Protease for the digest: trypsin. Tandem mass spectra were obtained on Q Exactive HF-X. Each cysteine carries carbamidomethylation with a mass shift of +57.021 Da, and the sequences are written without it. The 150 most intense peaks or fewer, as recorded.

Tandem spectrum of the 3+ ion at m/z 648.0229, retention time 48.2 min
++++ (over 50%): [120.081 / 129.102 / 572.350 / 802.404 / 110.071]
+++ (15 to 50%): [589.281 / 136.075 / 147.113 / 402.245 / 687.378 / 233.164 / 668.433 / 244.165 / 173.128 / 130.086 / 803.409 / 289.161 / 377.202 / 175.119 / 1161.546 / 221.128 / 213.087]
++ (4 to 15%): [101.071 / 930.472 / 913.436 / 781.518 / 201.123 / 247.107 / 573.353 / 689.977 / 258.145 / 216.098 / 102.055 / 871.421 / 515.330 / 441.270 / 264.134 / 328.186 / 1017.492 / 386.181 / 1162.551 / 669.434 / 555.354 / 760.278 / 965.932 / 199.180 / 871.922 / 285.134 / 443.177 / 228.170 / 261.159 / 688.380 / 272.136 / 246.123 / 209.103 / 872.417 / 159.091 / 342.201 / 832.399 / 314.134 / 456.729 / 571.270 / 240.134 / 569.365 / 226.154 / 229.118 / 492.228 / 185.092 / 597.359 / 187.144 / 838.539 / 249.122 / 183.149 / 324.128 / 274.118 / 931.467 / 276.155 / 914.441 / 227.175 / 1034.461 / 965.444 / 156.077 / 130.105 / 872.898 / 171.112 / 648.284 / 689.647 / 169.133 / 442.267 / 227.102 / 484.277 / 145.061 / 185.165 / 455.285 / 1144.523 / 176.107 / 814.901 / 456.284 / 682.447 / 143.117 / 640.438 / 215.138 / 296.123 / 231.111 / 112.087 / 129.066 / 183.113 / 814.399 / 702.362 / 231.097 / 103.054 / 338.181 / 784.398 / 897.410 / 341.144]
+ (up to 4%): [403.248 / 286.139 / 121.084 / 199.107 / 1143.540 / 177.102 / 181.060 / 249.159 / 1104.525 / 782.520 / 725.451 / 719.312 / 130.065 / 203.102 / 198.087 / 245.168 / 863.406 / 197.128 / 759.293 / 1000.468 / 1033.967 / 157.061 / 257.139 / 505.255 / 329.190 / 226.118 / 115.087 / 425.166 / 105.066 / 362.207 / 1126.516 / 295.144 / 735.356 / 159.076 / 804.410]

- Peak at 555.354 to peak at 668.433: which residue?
  The residue mass of leucine or isoleucine (L/I) is 113.084, which matches the gap of 113.079.

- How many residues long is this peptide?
  A total of 18 residues.

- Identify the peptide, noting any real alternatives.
  VKVDLLIGSSQDDGLINR
How sure: 0.99

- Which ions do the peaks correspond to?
  imm(Q) at 101.071 | imm(R-NH3) at 112.087 | y1 at 175.119 | b2 at 228.170 | internal IGS-H2O at 240.134 | internal IGS at 258.145 | y2-NH3 at 272.136 | internal DGL at 286.139 | y2 at 289.161 | internal VDL at 328.186 | internal VDL iso1 at 329.190 | internal DLL at 342.201 | y3 at 402.245 | y3 iso1 at 403.248 | internal VDLL at 441.270 | b4 at 442.267 | internal DLLI at 455.285 | internal KVDL at 456.284 | y8-H2O^2 at 456.729 | y4 at 515.330 | b5 at 555.354 | y5 at 572.350 | y5 iso1 at 573.353 | a6 at 640.438 | b6 at 668.433 | b6 iso1 at 669.434 | y6 at 687.378 | y6 iso1 at 688.380 | b7 at 781.518 | b7 iso1 at 782.520 | y7-H2O at 784.398 | y7 at 802.404 | y7 iso1 at 803.409 | y7 iso2 at 804.410 | b8 at 838.539 | y8-NH3 at 913.436 | y8-NH3 iso1 at 914.441 | y8 at 930.472 | y8 iso1 at 931.467 | y9-NH3 at 1000.468 | y9 at 1017.492 | y10 at 1104.525 | y11-H2O at 1143.540 | y11-NH3 at 1144.523 | y11 at 1161.546 | y11 iso1 at 1162.551

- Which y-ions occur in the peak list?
  y1, y2, y3, y4, y5, y6, y7, y8, y9, y10 and y11.